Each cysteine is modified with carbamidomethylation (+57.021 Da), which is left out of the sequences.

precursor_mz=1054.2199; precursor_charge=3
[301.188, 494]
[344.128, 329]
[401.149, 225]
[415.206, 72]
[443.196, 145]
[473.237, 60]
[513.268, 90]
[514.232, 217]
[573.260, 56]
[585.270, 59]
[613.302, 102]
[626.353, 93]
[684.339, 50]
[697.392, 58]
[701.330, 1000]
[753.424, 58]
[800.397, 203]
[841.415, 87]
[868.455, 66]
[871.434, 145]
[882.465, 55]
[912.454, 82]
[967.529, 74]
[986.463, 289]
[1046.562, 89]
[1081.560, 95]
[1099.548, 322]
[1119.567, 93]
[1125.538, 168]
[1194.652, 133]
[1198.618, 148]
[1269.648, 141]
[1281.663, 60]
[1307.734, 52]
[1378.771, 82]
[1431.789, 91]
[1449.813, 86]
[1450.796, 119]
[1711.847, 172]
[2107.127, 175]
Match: GAALAEIANGVGGLLAAPMDVAVLDAVPMGDPGK
Confidence: 99%
Runners-up: none
Chemical formula: C138H230N36O44S2; Bonds covered: 19 of 33; Neutral mass: 3159.638 Da
Ions assigned:
[301.188, 494] "y_3"
[344.128, 329] "int. PMD"
[401.149, 225] "int. PMGD"
[415.206, 72] "n/a"
[443.196, 145] "int. PMDV"
[473.237, 60] "y_5"
[513.268, 90] "b_6"
[514.232, 217] "int. PMDVA"
[573.260, 56] "n/a"
[585.270, 59] "n/a"
[613.302, 102] "int. PMDVAV"
[626.353, 93] "b_7"
[684.339, 50] "n/a"
[697.392, 58] "b_8"
[701.330, 1000] "y_7"
[753.424, 58] "n/a"
[800.397, 203] "y_8"
[841.415, 87] "n/a"
[868.455, 66] "b_10"
[871.434, 145] "y_9"
[882.465, 55] "n/a"
[912.454, 82] "n/a"
[967.529, 74] "b_11"
[986.463, 289] "y_10"
[1046.562, 89] "n/a"
[1081.560, 95] "b_13"
[1099.548, 322] "y_11"
[1119.567, 93] "n/a"
[1125.538, 168] "n/a"
[1194.652, 133] "b_14"
[1198.618, 148] "y_12"
[1269.648, 141] "y_13"
[1281.663, 60] "n/a"
[1307.734, 52] "b_15"
[1378.771, 82] "b_16"
[1431.789, 91] "b_17-H2O"
[1449.813, 86] "b_17"
[1450.796, 119] "n/a"
[1711.847, 172] "y_17"
[2107.127, 175] "n/a"

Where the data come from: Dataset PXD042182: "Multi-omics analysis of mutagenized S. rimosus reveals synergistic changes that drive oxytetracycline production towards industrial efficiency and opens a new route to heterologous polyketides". The material is from Streptomyces rimosus subsp. rimosus. Sample details: material: cells. The proteins had been digested by trypsin. Instrument used: Q Exactive HF. Multiply charged fragments may be listed at their singly charged m/z, since the data were charge-deconvoluted.